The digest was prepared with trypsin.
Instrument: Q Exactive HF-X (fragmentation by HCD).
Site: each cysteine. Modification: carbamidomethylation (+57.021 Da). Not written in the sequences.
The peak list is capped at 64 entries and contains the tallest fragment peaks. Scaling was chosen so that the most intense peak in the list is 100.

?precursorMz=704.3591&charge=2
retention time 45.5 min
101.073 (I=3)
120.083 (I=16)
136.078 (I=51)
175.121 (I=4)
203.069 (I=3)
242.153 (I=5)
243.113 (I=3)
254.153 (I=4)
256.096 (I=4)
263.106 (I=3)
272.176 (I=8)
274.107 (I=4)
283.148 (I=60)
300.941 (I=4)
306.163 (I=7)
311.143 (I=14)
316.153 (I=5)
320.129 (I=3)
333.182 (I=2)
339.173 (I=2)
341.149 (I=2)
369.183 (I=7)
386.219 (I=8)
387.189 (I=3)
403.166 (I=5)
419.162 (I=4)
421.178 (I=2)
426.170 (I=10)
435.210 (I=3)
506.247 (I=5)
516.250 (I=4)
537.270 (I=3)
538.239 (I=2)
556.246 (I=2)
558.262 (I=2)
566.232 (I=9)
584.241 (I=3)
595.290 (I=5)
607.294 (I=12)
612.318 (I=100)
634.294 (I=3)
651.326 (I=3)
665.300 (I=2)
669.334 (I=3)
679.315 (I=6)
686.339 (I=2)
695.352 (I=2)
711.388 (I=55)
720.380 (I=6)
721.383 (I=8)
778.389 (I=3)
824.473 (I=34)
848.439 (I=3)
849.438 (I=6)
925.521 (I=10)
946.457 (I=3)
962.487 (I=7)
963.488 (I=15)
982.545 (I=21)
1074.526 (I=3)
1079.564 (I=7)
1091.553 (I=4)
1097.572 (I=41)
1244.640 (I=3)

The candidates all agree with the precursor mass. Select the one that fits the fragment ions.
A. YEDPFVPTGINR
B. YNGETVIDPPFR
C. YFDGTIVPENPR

YFDGTIVPENPR, listed as C. Count of matched b and y ions: 2 for A, 2 for B and 13 for C.

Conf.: near certain
Annotation: 120.083 (imm(F)), 136.078 (imm(Y)), 175.121 (y1), 256.096 (internal-DGT-H2O), 263.106 (internal-FD), 272.176 (y2), 274.107 (internal-DGT), 283.148 (a2), 311.143 (b2), 320.129 (internal-FDG), 341.149 (internal-PEN), 386.219 (y3), 387.189 (internal-DGTI), 421.178 (internal-FDGT), 426.170 (b3), 556.246 (a5), 566.232 (b5-H2O), 584.241 (b5), 595.290 (y5-NH3), 612.318 (y5), 679.315 (b6-H2O), 695.352 (precursor-H2O²⁺), 711.388 (y6), 778.389 (b7-H2O), 824.473 (y7), 925.521 (y8), 982.545 (y9), 1079.564 (y10-H2O), 1097.572 (y10), 1244.640 (y11)
Likely interfering peptide: SDLQNQITAEMR/2 at m/z 703.35, with 203.069 (b2), 306.163 (y2), 316.153 (b3), 435.210 (y3), 506.247 (y4), 558.262 (b5), 607.294 (y5), 720.380 (y6), 848.439 (y7), 962.487 (y8)